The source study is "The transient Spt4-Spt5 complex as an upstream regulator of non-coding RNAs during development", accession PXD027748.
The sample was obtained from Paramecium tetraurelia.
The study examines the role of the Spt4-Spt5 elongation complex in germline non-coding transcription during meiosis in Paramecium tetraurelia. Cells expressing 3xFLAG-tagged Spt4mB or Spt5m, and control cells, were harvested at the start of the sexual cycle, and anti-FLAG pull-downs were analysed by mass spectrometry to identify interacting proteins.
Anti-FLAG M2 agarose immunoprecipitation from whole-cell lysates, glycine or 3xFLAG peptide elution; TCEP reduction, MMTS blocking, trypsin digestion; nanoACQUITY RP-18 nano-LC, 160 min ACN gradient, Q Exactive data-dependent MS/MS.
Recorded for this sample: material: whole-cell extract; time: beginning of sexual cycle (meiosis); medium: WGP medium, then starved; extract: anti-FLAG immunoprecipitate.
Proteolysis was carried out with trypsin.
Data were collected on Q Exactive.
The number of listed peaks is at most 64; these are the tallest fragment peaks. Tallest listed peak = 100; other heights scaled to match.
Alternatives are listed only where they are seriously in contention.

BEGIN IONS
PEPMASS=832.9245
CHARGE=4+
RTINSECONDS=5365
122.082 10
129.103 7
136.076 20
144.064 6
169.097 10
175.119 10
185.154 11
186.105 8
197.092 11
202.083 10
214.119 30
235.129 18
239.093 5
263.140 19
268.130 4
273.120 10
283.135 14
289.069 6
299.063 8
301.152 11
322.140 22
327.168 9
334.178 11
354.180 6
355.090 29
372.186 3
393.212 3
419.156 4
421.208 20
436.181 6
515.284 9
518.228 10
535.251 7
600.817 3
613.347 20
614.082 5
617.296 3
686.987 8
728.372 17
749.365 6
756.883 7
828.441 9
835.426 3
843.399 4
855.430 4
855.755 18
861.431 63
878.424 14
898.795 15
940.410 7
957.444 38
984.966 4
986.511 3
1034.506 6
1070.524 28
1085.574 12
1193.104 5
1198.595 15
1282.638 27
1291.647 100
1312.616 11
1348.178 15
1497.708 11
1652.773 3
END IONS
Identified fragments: y(23)^2 at 1291.647, y(23)^3 at 861.431, y(7) at 957.444, b(2) at 214.119, y(8) at 1070.524, y(23)-H2O^2 at 1282.638, SAY internal at 322.140, immonium Y at 136.076, y(4) at 613.347, SAYV internal at 421.208, YV internal at 263.140, y(5) at 728.372, y(9) at 1198.595, y(24)^2 at 1348.178, b(3)-H2O at 283.135, y(12) at 1497.708, b(2)-NH3 at 197.092, AYV internal at 334.178, y(10) at 1312.616, b(3) at 301.152, y(1) at 175.119, b(5)-NH3 at 518.228, NSA internal at 273.120, NS internal at 202.083, PTSTK internal at 515.284, b(5) at 535.251, y(7)-NH3 at 940.410, b(4)-H2O at 354.180, y(18)^2 at 1034.506, NSAY internal at 436.181, y(12)^2 at 749.365, y(6) at 843.399, y(17)^2 at 984.966, y(26)^3 at 986.511, b(4) at 372.186, b(6)-NH3 at 617.296
Assignment: VNSAYVIPTSTKVDVTGVNANQINDDYFKR (99%)
PTMs: none; Molecular formula: C146H230N40O49; Theoretical neutral mass: 3327.6735 Da; Error: -1.4 ppm; Matched intensity: 71%; Precursor neutral mass: 3327.669 Da; Order taken from the database: V1-N2, P8-K12, D14-V18, N19-A20, Y27-K29